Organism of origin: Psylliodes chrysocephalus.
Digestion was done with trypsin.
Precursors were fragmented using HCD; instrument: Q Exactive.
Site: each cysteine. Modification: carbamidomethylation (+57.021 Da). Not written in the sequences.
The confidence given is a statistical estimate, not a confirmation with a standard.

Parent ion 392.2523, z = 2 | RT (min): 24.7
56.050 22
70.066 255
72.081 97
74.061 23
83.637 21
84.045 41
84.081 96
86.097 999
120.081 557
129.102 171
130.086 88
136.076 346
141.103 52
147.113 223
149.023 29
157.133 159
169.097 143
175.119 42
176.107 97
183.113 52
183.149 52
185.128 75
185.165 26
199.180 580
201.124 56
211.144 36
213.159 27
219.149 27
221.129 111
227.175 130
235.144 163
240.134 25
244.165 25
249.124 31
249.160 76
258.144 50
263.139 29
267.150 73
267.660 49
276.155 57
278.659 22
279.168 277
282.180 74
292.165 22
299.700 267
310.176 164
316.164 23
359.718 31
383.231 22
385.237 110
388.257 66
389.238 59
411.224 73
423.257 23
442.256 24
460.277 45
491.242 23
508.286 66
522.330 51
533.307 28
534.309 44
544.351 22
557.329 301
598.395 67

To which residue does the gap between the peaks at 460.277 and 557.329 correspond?
The residue matching the gap of 97.052 is proline (P), residue mass 97.053.

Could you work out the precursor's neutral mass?
Multiplying (m/z − 1.00728) by 2 gives a neutral mass of 782.490 Da.

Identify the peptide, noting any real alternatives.
IIPAIEK (prob. 95%)

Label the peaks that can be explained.
m/z 147.113: y1
m/z 276.155: y2
m/z 389.238: y3
m/z 460.277: y4
m/z 557.329: y5
m/z 279.168: y5++
m/z 227.175: b2
m/z 129.102: y1-H2O
m/z 130.086: y1-NH3
m/z 258.144: y2-H2O
m/z 199.180: a2
m/z 141.103: int. PA-CO
m/z 157.133: int. AI-CO
m/z 169.097: int. PA
m/z 183.149: int. IP-CO
m/z 185.128: int. AI
m/z 211.144: int. IP
m/z 282.180: int. IPA
m/z 411.224: int. PAIE
m/z 70.066: imm(P)
m/z 84.045: imm(E-H2O)
m/z 84.081: imm(K-NH3)
m/z 86.097: imm(L/I)

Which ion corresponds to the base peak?
Peak at m/z 86.097, assigned imm(L/I): the immonium ion of leucine or isoleucine.

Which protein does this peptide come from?
Aldehyde dehydrogenase (PSYICH_LOCUS11293, A0A9P0CZM6), residues 262 to 268 (not unique: other genes encoding it, 2).

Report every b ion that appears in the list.
b2.

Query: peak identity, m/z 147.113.
m/z 147.113 is identified as y1, representing the last residue (K), charge 1+.